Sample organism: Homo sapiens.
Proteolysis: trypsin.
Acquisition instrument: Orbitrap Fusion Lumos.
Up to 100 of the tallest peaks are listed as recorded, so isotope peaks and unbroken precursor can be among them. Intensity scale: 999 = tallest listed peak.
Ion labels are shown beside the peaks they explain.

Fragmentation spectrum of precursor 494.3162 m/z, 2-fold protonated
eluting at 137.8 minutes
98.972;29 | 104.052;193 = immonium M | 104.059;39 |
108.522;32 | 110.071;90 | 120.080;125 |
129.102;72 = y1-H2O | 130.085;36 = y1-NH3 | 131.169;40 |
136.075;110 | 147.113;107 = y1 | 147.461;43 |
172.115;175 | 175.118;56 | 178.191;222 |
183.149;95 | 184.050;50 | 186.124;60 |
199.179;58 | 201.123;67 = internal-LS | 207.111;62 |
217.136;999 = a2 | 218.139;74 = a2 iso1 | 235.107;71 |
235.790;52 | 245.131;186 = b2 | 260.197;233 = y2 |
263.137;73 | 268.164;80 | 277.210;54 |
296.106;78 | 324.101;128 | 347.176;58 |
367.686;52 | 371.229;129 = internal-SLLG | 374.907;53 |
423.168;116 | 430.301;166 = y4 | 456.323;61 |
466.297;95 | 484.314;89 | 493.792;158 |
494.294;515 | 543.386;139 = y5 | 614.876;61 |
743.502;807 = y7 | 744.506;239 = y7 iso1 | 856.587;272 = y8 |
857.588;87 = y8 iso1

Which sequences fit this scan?
MLSLLGILK (very high, 99%)

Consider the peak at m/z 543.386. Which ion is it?
The ion at m/z 543.386 is y5, corresponding to the last 5 residues (LGILK), charge 1+.